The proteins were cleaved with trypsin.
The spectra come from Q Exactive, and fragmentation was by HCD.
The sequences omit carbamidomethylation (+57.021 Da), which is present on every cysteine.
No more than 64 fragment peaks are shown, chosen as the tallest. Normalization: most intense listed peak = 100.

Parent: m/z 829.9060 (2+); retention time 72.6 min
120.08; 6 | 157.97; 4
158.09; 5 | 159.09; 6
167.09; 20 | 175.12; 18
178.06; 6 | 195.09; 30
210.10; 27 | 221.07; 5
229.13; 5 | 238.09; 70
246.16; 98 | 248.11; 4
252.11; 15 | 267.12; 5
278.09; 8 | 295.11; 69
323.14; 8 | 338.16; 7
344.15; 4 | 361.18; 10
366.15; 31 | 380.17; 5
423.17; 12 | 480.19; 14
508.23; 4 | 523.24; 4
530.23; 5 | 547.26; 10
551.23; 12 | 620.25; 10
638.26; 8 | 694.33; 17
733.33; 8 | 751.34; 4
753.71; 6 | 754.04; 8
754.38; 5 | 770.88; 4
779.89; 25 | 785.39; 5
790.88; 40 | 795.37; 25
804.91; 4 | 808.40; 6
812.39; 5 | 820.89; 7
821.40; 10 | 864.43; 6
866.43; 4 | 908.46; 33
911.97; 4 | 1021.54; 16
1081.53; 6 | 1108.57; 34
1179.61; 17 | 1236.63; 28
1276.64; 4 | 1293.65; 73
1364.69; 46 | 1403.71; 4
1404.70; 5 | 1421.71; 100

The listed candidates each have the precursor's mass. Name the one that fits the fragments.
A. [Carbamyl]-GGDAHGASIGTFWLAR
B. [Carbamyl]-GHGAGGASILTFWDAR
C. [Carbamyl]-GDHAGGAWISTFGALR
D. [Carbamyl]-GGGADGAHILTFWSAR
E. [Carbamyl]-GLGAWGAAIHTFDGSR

B, that is, [Carbamyl]-GHGAGGASILTFWDAR. b and y ion matches: 3 for A, 24 for B, 2 for C, 3 for D and 2 for E.

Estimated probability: 0.90
Interpreted peaks:
120.08 imm(F)
158.09 y1-NH3
159.09 imm(W)
167.09 int. HG-CO
175.12 y1
195.09 int. HG
210.10 a2
229.13 y2-NH3
238.09 b2
246.16 y2
267.12 a3
295.11 b3
323.14 int. HGAG
338.16 a4
344.15 y3-NH3
361.18 y3
366.15 b4
423.17 b5
480.19 b6
523.24 a7
530.23 y4-NH3
547.26 y4
551.23 b7
620.25 b8-H2O
638.26 b8
694.33 y5
733.33 b9-H2O
751.34 b9
770.88 y15-H2O²⁺
779.89 y15²⁺
795.37 y6
820.89 p-H2O²⁺
821.40 p-H2O²⁺+i
864.43 b10
908.46 y7
1021.54 y8
1108.57 y9
1179.61 y10
1236.63 y11
1276.64 y12-NH3
1293.65 y12
1364.69 y13
1403.71 y14-H2O
1404.70 y14-H2O+i
1421.71 y14